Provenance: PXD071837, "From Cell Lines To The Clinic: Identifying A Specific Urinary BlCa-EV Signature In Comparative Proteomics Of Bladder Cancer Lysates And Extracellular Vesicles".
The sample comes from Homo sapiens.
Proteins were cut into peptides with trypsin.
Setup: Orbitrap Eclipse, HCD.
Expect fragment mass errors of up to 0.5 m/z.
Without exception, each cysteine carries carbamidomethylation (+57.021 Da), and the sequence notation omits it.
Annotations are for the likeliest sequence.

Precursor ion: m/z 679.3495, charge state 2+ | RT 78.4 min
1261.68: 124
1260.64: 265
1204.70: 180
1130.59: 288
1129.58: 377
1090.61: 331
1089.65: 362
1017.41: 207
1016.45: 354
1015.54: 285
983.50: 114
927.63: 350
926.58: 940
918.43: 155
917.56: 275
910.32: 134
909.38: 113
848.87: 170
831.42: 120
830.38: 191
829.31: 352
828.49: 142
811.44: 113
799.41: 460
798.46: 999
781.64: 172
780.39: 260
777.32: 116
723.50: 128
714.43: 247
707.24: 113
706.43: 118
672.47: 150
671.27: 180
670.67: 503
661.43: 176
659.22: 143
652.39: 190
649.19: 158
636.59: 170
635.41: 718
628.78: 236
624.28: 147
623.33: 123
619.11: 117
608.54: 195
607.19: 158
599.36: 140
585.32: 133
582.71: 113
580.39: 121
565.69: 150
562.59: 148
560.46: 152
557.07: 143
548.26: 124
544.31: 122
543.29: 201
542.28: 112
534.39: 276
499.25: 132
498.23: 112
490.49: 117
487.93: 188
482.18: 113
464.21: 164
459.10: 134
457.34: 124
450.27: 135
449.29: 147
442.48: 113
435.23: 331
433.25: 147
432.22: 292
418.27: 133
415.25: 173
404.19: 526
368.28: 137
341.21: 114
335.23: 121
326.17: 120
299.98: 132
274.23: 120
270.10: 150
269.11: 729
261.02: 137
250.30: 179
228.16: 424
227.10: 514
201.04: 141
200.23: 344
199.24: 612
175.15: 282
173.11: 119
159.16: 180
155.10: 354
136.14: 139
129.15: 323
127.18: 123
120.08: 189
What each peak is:
175.15 y1
435.23 y3
534.39 y4
635.41 y5
798.46 y6
926.58 y7
1089.65 y8
1260.64 y10
155.10 b2
269.11 b3
432.22 b4
418.27 y3-NH3
415.25 b4-NH3
542.28 b5-H2O
543.29 b5-NH3
127.18 a2
404.19 a4
670.67 precursor-H2O(2+)
120.08 imm(F)
136.14 imm(Y)
636.59 y5 isotope
799.41 y6 isotope
927.63 y7 isotope
1261.68 y10 isotope
Proposed sequence: PGNYQYTVFLR
Match probability: 99%
Modifications: none; Calculated monoisotopic mass: 1356.6826 Da; Error: +1.3 ppm; Share of listed intensity explained: 39%; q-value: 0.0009; From protein: Translocation protein SEC63 homolog (SEC63, Q9UGP8); Residues the ladder does not order: F9-L10